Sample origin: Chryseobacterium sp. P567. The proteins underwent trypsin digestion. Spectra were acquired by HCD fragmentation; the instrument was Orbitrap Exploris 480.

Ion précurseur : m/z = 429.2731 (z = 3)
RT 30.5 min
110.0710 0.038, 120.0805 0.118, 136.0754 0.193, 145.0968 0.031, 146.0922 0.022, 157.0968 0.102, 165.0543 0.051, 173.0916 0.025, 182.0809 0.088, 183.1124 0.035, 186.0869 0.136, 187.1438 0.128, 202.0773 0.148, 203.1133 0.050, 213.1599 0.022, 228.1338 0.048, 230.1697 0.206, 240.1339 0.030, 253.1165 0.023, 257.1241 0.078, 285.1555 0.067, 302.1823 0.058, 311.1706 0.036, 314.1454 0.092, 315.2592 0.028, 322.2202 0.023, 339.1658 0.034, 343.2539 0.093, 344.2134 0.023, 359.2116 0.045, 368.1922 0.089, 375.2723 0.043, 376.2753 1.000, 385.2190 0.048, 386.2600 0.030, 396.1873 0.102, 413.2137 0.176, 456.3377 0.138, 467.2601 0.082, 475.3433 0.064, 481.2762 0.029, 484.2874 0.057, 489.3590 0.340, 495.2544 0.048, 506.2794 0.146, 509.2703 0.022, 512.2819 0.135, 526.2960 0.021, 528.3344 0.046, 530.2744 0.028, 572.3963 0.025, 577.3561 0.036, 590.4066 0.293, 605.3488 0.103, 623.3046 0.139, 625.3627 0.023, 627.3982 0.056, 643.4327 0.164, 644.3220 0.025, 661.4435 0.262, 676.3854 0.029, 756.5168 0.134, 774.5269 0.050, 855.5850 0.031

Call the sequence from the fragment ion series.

In neutral form, the 3+ precursor at m/z 429.2731 has a mass of 1284.797 Da.

y ladder as read from the C-terminus, with water plus a proton (19.018) as the base:
y1 376.2753: +357.2575 = K(+229.16)
y2 489.3590: +113.0837 = L/I
y3 590.4066: +101.0476 = T
y4 661.4435: +71.0369 = A
y5 774.5269: +113.0834 = L/I
The gap from the last y ion to the whole peptide (MH+) is 511.28, which corresponds to unidentified residues

b series, N-terminal end first, starting from the mass of a proton (1.007):
b 157.0968: +156.0895 = a gap consistent with R, or G + V
b 228.1338: +71.0370 = A
b 285.1555: +57.0217 = G
b 413.2137: +128.0582 = Q
b 512.2819: +99.0682 = V
b 625.3627: +113.0808 = L/I

The steps fix [156.0895]AGQVLATLK[TMT6plex], where a mass stands for residues that they leave open. Leu and Ile weigh the same, so both are written L.

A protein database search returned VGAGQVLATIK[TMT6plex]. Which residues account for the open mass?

The gap of 156.0895 is VG, calculated 156.090.
Peptide mass: 1284.797 Da (calculated).

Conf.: 99%
Matched peaks: y_1+ at 376.2753 | y_2+ at 489.3590 | y_3+ at 590.4066 | y_4+ at 661.4435 | tag ion at 230.1697 | b_5+ at 413.2137 | y_4-H2O+ at 643.4327 | GQ internal at 186.0869 | b_6+ at 512.2819 | y_5-H2O+ at 756.5168 | b_5-NH3+ at 396.1873 | b_2+ at 157.0968 | GAGQ internal at 314.1454 | AGQ internal at 257.1241 | b_4+ at 285.1555 | a_6+ at 484.2874 | y_5+ at 774.5269 | a_5+ at 385.2190 | b_3+ at 228.1338 | b_6-NH3+ at 495.2544 | AT-CO internal at 145.0968 | y_6-H2O+ at 855.5850 | y_3-H2O+ at 572.3963 | AT internal at 173.0916 | y_4-H2O++ at 322.2202 | b_7+ at 625.3627 | VL internal at 213.1599